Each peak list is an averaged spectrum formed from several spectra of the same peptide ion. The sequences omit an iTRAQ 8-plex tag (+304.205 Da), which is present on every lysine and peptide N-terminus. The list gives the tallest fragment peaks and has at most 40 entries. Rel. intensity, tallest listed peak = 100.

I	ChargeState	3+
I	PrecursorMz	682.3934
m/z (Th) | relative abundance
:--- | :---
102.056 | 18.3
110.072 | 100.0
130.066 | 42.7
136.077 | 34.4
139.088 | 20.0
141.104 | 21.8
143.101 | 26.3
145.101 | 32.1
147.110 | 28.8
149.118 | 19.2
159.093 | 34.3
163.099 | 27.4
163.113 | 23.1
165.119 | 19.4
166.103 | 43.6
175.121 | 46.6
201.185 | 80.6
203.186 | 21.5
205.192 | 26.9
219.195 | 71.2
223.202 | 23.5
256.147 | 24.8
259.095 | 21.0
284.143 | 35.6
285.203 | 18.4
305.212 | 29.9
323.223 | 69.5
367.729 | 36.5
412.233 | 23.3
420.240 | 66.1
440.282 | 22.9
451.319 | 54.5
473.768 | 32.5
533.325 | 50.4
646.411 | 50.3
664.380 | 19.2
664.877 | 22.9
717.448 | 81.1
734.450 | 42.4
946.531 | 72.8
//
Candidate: AGVNGGSGIALTGSPITLR
Confidence in the match: 60%
Close rivals: something unlisted (40%)
Explained peaks:
| m/z | ion |
|---|---|
| 175.121 | y1+ |
| 305.212 | cleaved tag |

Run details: The sample derives from Escherichia coli. Fragmented by HCD.